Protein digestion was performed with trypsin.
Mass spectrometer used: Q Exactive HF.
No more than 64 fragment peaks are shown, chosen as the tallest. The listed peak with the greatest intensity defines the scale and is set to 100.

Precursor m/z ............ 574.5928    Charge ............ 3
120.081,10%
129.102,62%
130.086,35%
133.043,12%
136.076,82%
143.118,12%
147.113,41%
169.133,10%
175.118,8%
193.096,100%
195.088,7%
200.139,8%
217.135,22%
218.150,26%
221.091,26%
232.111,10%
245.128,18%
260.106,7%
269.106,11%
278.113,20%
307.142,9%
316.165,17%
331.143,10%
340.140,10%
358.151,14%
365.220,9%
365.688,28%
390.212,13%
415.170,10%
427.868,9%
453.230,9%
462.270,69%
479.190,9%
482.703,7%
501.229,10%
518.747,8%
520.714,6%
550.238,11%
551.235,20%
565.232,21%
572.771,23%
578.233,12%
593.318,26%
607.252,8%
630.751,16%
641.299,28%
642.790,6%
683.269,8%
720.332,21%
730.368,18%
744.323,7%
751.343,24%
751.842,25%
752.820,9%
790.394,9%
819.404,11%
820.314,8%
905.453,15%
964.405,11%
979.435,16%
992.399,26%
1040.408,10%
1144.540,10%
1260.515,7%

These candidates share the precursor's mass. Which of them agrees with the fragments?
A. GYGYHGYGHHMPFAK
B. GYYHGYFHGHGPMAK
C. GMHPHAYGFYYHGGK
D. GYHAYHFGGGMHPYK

GYGYHGYGHHMPFAK, option A. Matched ions (b and y): 17 for A, 8 for B, 1 for C and 4 for D.

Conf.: secure
Labelled peaks: 120.081 [immonium F], 129.102 [y1-18], 130.086 [y1-17], 136.076 [immonium Y], 147.113 [y1], 193.096 [a2], 195.088 [internal HG], 200.139 [y2-18], 217.135 [internal PF-28], 218.150 [y2], 221.091 [b2], 245.128 [internal PF], 260.106 [b3-18], 269.106 [internal HM], 278.113 [b3], 316.165 [internal PFA], 358.151 [internal GYH], 365.220 [y3], 365.688 [y6(2+)], 415.170 [internal GYHG], 462.270 [y4], 501.229 [y13(3+)], 550.238 [a5], 565.232 [b10(2+)], 572.771 [y10(2+)], 578.233 [b5], 630.751 [b11(2+)], 641.299 [y11(2+)], 730.368 [y6], 751.343 [y13(2+)], 751.842 [y13(2+) 13C], 752.820 [b13(2+)], 964.405 [a9], 992.399 [b9], 1144.540 [y10]